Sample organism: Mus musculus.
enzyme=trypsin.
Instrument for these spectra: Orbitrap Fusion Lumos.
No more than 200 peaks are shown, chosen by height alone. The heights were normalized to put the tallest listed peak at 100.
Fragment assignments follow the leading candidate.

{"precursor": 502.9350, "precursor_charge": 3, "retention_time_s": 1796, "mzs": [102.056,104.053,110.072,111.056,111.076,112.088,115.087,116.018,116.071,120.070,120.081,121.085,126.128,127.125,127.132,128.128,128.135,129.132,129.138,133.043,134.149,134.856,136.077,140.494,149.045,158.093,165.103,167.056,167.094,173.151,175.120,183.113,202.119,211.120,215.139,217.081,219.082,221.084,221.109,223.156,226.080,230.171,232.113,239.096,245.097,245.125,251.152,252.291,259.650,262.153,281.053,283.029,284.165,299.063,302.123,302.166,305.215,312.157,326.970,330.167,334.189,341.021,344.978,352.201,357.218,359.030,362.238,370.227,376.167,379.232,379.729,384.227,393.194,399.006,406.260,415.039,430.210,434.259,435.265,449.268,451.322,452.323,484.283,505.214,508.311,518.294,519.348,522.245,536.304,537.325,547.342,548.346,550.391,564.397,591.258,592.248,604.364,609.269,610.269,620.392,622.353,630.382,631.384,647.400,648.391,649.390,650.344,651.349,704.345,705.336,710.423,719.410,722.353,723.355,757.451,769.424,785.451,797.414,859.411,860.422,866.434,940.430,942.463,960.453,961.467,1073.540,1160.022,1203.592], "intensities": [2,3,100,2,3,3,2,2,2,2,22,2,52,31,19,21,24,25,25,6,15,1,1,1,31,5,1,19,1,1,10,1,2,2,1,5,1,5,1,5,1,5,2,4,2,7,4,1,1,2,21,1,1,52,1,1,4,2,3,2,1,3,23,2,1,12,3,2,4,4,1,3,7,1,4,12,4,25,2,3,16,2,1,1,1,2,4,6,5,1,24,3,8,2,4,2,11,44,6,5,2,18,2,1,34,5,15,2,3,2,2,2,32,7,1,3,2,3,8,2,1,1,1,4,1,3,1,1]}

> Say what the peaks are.
110.072 Imm-H, 126.128 reporter, 609.269 y5, 648.391 b3, 722.353 y6, 127.125 reporter, 129.138 reporter, 434.259 b1, 129.132 reporter, 547.342 b2, 128.135 reporter, 128.128 reporter, 127.132 reporter, 630.382 b3-18, 134.149 reporter, 175.120 y1, 859.411 y7, 245.125 y2-17, 723.355 y6 isotope, 393.194 y3, 610.269 y5 isotope, 217.081 internal SE, 223.156 internal HL-28, 620.392 a3, 158.093 y1-17, 649.390 b3 isotope, 406.260 a1, 376.167 y3-17, 251.152 internal HL, 519.348 a2, 960.453 y8, 305.215 intact tag, 591.258 y5-18, 430.210 y7^2+, 704.345 y6-18, 104.053 Imm-M, 111.076 Imm-H isotope, 1073.540 y9, 384.227 b4-18^2+, 548.346 b2 isotope, 112.088 Imm-R-17, 312.157 internal LSE-18, 330.167 internal LSE, 860.422 y7 isotope, 352.201 internal LTH, 785.451 b4, 631.384 b3-18 isotope, 262.153 y2, 102.056 Imm-E, 435.265 b1 isotope, 592.248 y5-17, 219.082 internal MS, 215.139 internal LT, 484.283 b6-18^2+, 505.214 y4-17, 334.189 internal LTH-18

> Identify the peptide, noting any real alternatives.
1. (+304.21)-ELTHLSEMSR (prob. 99%)

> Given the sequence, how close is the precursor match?
By calculation the m/z is 502.9350, which means an error of -0.1 ppm.

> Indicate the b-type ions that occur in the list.
b1, b2, b3 and b4.